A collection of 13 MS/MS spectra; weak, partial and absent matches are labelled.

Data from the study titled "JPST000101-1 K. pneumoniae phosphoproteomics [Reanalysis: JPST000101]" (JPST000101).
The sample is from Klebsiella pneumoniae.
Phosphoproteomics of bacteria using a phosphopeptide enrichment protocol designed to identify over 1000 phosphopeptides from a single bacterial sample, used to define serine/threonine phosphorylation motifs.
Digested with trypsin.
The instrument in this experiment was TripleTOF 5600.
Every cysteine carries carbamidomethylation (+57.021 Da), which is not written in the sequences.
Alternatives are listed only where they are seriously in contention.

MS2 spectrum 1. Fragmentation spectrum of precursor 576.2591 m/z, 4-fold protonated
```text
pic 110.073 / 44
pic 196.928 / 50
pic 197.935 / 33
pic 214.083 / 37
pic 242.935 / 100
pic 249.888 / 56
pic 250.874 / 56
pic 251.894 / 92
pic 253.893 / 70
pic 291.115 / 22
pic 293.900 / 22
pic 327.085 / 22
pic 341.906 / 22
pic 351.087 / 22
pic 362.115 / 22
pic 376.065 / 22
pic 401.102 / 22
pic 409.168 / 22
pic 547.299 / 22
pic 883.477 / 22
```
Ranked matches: no confident match

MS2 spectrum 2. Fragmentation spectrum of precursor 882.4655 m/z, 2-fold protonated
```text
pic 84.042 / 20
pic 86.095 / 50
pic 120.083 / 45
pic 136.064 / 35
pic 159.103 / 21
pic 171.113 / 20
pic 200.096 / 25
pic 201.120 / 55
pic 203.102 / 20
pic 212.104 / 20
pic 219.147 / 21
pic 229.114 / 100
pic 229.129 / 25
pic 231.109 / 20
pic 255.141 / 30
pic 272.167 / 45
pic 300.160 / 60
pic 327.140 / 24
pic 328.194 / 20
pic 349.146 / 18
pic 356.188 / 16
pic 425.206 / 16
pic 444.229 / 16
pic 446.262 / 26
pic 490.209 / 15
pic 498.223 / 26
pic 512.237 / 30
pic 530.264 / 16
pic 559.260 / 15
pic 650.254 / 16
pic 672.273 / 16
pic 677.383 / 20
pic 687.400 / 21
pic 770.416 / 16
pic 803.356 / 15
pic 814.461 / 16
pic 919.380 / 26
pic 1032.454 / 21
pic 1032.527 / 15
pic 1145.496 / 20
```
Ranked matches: no confident match

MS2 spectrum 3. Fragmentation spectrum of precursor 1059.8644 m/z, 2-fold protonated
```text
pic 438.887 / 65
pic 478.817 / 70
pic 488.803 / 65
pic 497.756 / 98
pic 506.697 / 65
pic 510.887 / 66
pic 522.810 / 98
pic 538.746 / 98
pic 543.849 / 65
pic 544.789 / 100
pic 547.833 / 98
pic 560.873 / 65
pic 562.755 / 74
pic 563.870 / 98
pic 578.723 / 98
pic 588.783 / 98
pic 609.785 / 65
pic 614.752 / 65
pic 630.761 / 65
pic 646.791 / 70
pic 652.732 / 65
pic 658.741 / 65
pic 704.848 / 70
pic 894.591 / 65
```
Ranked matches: unidentified

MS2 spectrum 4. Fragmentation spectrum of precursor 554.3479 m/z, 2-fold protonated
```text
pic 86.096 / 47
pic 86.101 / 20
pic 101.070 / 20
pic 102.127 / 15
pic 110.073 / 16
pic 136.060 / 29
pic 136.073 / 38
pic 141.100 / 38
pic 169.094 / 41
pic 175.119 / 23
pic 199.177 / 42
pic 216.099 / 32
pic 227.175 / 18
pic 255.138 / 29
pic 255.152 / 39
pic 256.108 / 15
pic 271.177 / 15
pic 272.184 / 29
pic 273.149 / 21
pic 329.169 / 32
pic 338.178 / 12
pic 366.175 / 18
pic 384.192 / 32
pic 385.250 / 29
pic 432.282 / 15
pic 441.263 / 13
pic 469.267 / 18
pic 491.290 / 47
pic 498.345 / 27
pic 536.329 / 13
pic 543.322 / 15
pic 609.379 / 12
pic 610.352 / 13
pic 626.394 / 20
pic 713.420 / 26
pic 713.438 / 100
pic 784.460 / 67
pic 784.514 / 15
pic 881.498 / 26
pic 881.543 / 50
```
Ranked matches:
- LIPASQILPR: probable, 90%
Error: +0.1 ppm; Residues whose order the peaks leave open: L8-P9
Fragment assignments: y(1) (175.119), y(3) (385.250), y(4) (498.345), y(5) (626.394), y(6) (713.438), y(7) (784.460), y(8)(2+) (441.263), b(2) (227.175), b(6) (610.352), y(5)-NH3 (609.379), a(2) (199.177), L/I immonium (86.096), Q immonium (101.070)

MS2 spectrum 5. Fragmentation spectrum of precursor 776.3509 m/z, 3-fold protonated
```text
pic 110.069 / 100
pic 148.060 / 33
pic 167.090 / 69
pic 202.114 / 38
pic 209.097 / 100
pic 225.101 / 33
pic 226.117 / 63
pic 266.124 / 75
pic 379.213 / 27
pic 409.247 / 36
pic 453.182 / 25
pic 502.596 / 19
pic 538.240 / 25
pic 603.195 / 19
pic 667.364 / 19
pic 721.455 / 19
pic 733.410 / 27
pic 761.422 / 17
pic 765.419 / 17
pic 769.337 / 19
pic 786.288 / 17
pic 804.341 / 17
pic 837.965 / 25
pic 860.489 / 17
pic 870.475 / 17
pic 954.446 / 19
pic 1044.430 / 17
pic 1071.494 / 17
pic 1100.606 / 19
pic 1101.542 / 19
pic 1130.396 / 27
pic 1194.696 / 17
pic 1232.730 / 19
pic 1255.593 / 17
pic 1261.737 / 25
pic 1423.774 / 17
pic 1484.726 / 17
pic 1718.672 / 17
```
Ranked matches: no peptide assigned

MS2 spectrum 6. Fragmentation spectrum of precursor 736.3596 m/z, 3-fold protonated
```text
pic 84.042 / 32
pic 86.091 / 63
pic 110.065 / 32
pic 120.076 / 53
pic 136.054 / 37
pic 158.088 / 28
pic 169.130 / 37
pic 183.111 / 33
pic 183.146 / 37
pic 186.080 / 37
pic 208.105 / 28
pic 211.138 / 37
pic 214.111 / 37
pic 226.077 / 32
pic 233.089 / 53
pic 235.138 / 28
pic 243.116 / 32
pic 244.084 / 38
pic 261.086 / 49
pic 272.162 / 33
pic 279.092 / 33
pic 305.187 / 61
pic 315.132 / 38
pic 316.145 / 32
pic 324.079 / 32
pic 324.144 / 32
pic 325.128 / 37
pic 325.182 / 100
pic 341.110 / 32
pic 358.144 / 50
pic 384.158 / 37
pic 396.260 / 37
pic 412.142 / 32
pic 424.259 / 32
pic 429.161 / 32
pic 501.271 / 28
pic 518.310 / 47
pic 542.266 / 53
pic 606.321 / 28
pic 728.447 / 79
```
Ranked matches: no reliable match

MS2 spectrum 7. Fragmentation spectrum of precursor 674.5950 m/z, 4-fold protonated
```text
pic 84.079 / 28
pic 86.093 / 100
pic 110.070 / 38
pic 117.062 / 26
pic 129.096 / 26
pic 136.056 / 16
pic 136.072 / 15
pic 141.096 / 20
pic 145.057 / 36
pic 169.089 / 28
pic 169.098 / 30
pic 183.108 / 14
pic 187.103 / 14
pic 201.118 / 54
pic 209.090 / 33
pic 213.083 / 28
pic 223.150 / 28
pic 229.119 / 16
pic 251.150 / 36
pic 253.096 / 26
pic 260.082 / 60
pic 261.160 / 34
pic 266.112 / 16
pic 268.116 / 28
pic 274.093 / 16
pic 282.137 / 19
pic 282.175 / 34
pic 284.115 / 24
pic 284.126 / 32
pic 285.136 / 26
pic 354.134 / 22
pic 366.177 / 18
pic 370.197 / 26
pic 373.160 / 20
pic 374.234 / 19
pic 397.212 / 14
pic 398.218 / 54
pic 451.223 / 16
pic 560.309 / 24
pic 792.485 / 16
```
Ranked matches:
- SGDIDPAIIFHLHDTLGM(+15.99)SVDAINK: unlikely, 30%
Fragment assignments: y(2) (261.160), y(3) (374.234), y(5) (560.309), K-NH3 immonium (84.079), H immonium (110.070)

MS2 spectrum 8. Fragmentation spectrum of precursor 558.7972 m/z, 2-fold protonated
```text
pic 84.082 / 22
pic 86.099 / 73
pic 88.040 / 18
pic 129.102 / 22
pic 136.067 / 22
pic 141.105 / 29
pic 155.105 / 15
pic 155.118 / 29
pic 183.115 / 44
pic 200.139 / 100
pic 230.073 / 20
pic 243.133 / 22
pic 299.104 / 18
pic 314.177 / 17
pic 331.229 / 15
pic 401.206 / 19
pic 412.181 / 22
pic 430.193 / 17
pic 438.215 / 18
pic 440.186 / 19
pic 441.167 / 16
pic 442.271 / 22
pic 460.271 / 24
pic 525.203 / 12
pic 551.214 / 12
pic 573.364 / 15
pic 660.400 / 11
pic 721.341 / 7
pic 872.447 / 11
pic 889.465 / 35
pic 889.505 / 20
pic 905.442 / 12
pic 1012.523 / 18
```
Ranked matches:
- NINDSIEAIK: probable, 90%
Error: -2.2 ppm; Residues whose order the peaks leave open: N1-I2, N3-D4, A8-K10
Fragment assignments: y(3) (331.229), y(4) (460.271), y(5) (573.364), y(6) (660.400), y(8) (889.465), y(1)-H2O (129.102), y(4)-H2O (442.271), y(8)-NH3 (872.447), b(4)-NH3 (440.186), a(2) (200.139), a(3) (314.177), int(IE) (243.133), int(SIEA) (401.206), int(INDS) (430.193), K-NH3 immonium (84.082), L/I immonium (86.099), D immonium (88.040)

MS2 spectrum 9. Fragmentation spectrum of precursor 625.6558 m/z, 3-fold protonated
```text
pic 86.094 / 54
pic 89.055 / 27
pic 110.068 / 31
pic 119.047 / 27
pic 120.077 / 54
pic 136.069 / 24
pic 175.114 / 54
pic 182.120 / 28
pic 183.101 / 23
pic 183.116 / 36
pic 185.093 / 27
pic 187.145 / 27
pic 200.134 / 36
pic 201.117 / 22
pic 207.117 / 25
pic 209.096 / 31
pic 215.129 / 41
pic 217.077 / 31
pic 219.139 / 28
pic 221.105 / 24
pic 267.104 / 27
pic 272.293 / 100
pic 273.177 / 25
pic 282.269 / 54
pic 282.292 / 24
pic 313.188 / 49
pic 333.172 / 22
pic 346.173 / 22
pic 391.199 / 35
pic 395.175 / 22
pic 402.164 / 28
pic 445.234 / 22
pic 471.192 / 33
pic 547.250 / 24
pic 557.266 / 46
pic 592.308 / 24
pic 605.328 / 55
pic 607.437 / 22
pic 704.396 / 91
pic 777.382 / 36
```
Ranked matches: unassigned

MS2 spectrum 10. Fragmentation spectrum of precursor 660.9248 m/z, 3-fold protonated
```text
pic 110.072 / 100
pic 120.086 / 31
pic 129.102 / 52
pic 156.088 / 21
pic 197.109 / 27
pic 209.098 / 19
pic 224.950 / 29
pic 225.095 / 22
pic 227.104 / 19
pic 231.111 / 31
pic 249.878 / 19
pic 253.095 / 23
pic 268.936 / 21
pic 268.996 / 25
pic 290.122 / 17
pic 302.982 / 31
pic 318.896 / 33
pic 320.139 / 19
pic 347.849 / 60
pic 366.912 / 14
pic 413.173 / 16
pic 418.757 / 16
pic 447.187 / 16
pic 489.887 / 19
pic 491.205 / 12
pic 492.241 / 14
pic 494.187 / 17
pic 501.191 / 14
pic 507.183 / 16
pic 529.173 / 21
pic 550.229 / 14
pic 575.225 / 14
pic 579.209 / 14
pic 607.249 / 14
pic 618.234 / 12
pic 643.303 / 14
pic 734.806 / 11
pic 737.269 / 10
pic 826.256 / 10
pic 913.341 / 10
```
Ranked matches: not identified

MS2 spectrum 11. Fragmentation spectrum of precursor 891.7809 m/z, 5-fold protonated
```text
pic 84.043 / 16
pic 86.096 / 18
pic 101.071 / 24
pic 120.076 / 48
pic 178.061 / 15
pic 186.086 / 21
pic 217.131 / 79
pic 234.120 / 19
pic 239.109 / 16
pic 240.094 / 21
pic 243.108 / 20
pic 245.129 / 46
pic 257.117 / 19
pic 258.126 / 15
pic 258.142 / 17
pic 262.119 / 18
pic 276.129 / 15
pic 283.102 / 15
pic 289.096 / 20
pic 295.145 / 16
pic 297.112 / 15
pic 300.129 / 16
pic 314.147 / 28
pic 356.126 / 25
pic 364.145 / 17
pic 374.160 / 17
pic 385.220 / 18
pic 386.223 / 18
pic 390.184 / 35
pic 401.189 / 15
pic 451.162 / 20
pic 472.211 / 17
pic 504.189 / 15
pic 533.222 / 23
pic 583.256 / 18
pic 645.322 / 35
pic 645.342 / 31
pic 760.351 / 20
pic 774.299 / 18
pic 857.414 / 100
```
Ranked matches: unidentified

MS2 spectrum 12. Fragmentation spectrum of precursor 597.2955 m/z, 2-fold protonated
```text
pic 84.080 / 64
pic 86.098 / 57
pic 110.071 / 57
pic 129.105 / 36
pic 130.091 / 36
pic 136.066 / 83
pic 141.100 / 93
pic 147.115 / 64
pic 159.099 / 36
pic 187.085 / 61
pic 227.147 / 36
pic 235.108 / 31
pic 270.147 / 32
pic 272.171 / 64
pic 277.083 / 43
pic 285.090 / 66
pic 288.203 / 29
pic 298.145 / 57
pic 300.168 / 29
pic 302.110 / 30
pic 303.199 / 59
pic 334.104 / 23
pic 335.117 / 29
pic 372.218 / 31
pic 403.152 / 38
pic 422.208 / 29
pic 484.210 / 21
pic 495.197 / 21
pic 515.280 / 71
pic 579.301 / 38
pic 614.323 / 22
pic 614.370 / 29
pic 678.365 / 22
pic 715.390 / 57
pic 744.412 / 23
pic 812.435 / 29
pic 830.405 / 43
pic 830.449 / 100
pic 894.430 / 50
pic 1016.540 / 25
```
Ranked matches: no peptide assigned

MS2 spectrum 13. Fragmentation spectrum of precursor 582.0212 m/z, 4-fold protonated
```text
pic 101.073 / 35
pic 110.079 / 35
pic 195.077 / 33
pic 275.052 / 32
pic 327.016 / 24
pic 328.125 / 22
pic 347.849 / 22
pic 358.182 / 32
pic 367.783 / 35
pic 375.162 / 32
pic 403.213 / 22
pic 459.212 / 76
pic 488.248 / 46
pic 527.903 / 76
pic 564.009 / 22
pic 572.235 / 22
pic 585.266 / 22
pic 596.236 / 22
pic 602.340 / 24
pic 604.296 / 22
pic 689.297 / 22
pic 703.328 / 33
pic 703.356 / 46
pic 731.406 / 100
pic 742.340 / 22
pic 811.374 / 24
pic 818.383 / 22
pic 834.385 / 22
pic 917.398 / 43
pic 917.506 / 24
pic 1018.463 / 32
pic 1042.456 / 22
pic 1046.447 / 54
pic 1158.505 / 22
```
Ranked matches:
- RHGHNEADEPSATQPLM(+15.99)YQK: unlikely, 25%
Fragment assignments: y(4) (585.266), b(4) (488.248), b(8) (917.398), b(9) (1046.447), y(6)-CH4SO (731.406)